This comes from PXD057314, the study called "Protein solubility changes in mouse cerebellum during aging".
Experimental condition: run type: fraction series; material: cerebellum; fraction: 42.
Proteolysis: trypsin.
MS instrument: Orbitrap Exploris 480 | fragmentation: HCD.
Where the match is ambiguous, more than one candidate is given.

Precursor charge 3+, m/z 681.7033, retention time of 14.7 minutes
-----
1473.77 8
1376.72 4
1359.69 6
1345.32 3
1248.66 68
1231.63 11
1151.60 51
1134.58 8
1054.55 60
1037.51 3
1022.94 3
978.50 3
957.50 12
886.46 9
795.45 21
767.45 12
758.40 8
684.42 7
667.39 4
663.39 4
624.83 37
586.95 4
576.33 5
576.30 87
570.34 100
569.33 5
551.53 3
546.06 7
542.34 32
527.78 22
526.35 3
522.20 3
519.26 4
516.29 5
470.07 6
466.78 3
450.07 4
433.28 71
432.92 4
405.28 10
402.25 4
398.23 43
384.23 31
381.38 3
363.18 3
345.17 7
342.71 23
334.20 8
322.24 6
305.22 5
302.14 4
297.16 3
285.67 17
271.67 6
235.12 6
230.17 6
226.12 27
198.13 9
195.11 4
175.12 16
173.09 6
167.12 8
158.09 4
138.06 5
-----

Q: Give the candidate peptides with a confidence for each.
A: [TMTpro]-QHPQPPPAQNQNQVR - confident

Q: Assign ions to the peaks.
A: 570.34 is b2, 576.30 is y10++, 433.28 is b1, 1248.66 is y11, 1054.55 is y9, 1151.60 is y10, 398.23 is b4++, 624.83 is y11++, 542.34 is a2, 226.12 is int(PQ), 527.78 is y9++, 795.45 is b4, 285.67 is b2++, 175.12 is y1, 957.50 is y8, 767.45 is a4, 1231.63 is y11-NH3, 405.28 is a1, 198.13 is int(PQ-CO), 886.46 is y7, 1134.58 is y10-NH3, 1473.77 is y13, 758.40 is y6, 167.12 is int(PP-CO), 334.20 is b3++, 1359.69 is y12-NH3, 235.12 is int(HP), 516.29 is y4, 305.22 is intact tag, 519.26 is y9-NH3++, 195.11 is int(PP), 1376.72 is y12, 158.09 is y1-NH3, 667.39 is b3, 402.25 is y3, 363.18 is int(HPQ), 297.16 is int(PAQ), 1037.51 is y9-NH3

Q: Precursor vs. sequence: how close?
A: The calculated m/z equals 681.6983; accordingly, the error equals +7.3 ppm.

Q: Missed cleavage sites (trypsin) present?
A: No missed sites.